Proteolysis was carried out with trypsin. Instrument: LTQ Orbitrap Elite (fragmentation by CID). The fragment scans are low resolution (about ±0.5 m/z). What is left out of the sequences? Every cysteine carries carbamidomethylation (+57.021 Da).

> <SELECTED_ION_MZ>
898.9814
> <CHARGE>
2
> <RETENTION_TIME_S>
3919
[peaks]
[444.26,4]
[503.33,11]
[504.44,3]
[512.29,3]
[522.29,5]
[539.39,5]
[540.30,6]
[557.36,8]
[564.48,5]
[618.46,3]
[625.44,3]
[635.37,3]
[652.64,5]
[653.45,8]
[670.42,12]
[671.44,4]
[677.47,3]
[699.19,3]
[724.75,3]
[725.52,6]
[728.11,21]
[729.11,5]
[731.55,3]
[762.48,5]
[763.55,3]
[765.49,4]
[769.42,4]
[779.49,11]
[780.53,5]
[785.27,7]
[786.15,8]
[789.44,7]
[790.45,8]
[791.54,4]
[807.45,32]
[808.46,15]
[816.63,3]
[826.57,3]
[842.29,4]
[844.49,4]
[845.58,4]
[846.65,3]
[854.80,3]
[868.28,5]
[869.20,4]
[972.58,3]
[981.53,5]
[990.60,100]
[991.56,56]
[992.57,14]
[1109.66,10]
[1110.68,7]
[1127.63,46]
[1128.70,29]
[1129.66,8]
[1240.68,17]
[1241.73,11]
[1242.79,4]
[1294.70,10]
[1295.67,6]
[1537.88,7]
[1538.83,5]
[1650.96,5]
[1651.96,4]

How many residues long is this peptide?
Number of residues: 16.

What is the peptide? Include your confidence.
1) NLDTLLHPQFDTAALK - 99%

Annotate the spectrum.
b_4 444.26, y_5 503.33, y_5 isotope 504.44, b_5-H2O 539.39, b_5-NH3 540.30, b_5 557.36, y_10++ 564.48, y_6 618.46, b_6-NH3 653.45, b_6 670.42, b_6 isotope 671.44, y_12++ 677.47, y_13++ 728.11, y_7 765.49, a_7 779.49, b_7-H2O 789.44, b_7-NH3 790.45, b_7-NH3 isotope 791.54, b_7 807.45, b_7 isotope 808.46, y_9-H2O 972.58, y_9 990.60, y_9 isotope 991.56, y_10-H2O 1109.66, y_10 1127.63, y_10 isotope 1128.70, y_11 1240.68, y_11 isotope 1241.73, b_11 1294.70, b_11 isotope 1295.67, b_14 1537.88, b_14 isotope 1538.83, b_15 1650.96, b_15 isotope 1651.96

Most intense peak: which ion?
m/z 990.60: y_9, the last 9 residues (PQFDTAALK), charge 1+.

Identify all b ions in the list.
b4, b5, b6, b7, b11, b14 and b15.

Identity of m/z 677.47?
Ion: y_12++. m/z: 677.47. Corresponds to the last 12 residues (LLHPQFDTAALK), charge 2+.

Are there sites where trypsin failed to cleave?
No.